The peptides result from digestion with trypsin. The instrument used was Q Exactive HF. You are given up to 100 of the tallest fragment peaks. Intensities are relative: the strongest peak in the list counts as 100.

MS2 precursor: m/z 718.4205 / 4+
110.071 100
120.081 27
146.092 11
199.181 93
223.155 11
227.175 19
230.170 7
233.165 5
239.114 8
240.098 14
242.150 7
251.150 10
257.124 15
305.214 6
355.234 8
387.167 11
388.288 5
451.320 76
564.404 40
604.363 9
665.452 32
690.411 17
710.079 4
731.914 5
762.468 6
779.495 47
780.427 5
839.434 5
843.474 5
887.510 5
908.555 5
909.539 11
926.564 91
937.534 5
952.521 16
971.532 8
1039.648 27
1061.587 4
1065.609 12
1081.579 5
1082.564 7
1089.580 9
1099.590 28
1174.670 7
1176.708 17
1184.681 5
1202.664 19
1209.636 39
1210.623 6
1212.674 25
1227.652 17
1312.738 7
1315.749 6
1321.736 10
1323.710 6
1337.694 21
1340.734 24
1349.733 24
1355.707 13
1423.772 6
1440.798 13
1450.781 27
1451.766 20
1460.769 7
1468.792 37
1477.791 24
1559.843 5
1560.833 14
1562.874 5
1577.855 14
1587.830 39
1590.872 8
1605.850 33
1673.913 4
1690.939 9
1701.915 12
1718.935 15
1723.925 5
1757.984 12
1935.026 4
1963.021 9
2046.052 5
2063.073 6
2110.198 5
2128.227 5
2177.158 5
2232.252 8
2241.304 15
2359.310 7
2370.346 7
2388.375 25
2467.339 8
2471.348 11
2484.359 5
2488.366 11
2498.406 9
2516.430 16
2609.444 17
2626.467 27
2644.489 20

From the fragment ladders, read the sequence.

Precursor (4+) at m/z 718.4205: neutral mass 2869.653 Da.

y series from the C-terminal end, starting value H2O + H+ (19.018):
y1 451.320: +432.302 = K(+304.21)
y2 564.404: +113.084 = L/I
y3 665.452: +101.048 = T
y4 779.495: +114.043 = N
y5 926.564: +147.069 = F
y6 1039.648: +113.084 = L/I
y7 1176.708: +137.060 = H
y? 1757.984: +581.276 = a gap that this step does not resolve
y? 2128.227: +370.243 = a gap that this step does not resolve
y? 2241.304: +113.077 = L/I
y? 2388.375: +147.071 = F
y? 2516.430: +128.055 = Q
y? 2644.489: +128.059 = Q
The gap from the last y ion to the whole peptide (MH+) is 226.17, which corresponds to tentatively L/I + L/I

In the b series, reading runs from the N-terminus and begins at a proton (1.007):
b2 227.175: +226.168 = tentatively L/I + L/I
b3 355.234: +128.059 = Q

Reading, N- to C-terminus: <226.168>QQFL<370.243><581.276>HLFNTLK[TMTpro] (unresolved stretches are given as masses). Any L could be I.

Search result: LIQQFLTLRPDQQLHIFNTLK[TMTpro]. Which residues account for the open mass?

The gap of 226.168 is LI, calculated 226.168.
The gap of 370.243 is TLR, calculated 370.233.
The gap of 581.276 is PDQQL, calculated 581.281.
Calculated mass 2869.650 Da; observed 2869.653 Da.

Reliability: 99%
Fragment assignments: y1 (451.320), y2 (564.404), y3 (665.452), y4 (779.495), y5 (926.564), y6 (1039.648), y7 (1176.708), y12 (1757.984), y15 (2128.227), y15³⁺ (710.079), y16 (2241.304), y17 (2388.375), y18 (2516.430), y19 (2644.489), b2 (227.175), b3 (355.234), y4-NH3 (762.468), y5-H2O (908.555), y5-NH3 (909.539), y15-H2O (2110.198), y17-H2O (2370.346), y18-H2O (2498.406), y19-H2O (2626.467), a2 (199.181), internal LH-CO (223.155), internal IQ (242.150), internal LH (251.150), internal QQ (257.124), imm(H) (110.071), imm(F) (120.081), intact tag (305.214)